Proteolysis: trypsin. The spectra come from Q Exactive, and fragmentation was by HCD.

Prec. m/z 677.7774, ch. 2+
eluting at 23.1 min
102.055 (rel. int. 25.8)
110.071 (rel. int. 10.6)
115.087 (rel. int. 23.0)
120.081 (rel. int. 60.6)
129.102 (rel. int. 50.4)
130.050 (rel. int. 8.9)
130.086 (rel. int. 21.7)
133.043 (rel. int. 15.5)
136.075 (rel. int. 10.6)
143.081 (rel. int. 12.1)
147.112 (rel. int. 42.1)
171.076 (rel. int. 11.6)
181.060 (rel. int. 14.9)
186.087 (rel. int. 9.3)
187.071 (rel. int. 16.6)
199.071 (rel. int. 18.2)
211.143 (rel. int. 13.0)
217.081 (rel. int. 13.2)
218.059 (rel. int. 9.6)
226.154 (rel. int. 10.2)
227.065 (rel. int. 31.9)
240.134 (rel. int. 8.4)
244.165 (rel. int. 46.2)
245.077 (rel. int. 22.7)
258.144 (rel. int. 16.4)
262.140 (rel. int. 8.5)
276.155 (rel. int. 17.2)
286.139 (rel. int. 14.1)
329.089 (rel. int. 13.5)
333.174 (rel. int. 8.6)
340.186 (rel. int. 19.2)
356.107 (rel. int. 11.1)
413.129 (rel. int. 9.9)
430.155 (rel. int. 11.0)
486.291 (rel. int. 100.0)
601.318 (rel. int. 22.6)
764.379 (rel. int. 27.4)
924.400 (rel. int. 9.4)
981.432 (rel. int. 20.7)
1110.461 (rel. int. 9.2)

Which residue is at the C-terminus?
Lysine [K].

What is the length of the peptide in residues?
Number of residues: 11.

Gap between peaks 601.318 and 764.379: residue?
A gap of 163.061 fits tyrosine (Y), residue mass 163.063.

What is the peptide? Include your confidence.
EDEGC(+57.02)YDPLEK (very high)

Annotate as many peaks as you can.
486.29 is y_4, 129.10 is y_1-H2O, 147.11 is y_1, 227.07 is b_2-H2O, 764.38 is y_6, 102.06 is a_1, 245.08 is b_2, 601.32 is y_5, 130.09 is y_1-NH3, 981.43 is y_8, 340.19 is int(PLE), 276.16 is y_2, 187.07 is int(EG), 258.14 is y_2-H2O, 133.04 is immonium C(cam), 217.08 is a_2, 211.14 is int(PL), 356.11 is b_3-H2O, 136.08 is immonium Y, 413.13 is b_4-H2O, 218.06 is int(GC(+57.02))

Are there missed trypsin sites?
None were missed.